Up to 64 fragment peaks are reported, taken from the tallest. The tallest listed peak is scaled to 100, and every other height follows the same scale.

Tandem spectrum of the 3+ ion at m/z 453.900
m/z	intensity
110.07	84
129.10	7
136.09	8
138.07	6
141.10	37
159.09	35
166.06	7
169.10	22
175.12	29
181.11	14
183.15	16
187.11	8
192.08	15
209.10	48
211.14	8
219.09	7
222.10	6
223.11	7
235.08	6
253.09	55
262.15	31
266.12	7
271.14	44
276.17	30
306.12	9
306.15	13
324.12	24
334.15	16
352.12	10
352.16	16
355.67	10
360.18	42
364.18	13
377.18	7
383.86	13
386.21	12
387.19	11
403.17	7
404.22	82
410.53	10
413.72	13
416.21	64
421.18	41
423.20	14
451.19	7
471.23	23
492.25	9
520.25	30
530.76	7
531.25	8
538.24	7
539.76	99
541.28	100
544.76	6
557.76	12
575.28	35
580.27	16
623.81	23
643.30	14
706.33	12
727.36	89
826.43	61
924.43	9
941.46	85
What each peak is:
y(1): 175.12
y(2): 276.17
y(3): 404.22
y(4): 541.28
y(4)^2+: 271.14
y(5): 727.36
y(5)^2+: 364.18
y(6): 826.43
y(6)^2+: 413.72
y(7): 941.46
y(7)^2+: 471.23
y(8)^2+: 539.76
y(8)^3+: 360.18
y(9)^2+: 575.28
y(9)^3+: 383.86
y(10)^2+: 623.81
y(10)^3+: 416.21
b(2): 211.14
y(3)-18: 386.21
y(5)-17^2+: 355.67
y(7)-17: 924.43
y(8)-18^2+: 530.76
y(8)-17^2+: 531.25
a(2): 183.15
int(PA-28): 141.10
int(PA): 169.10
int(AH-28): 181.11
int(AH): 209.10
int(HD): 253.09
int(HQ): 266.12
int(PAH): 306.15
int(HDV): 352.16
int(PAHD): 421.18
int(AHDV): 423.20
int(PAHDV): 520.25
int(HDVW): 538.24
int(PAHDVW): 706.33
imm. H: 110.07
imm. W: 159.09
Sequence: IPAHDVWHQTR
Probability: 0.99
Modified residues: none
Matched intensity: 83%
Cleavages seen: 10 of 10
Order taken from the database: none

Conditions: organism=Homo sapiens. Ion dissociation was performed by HCD.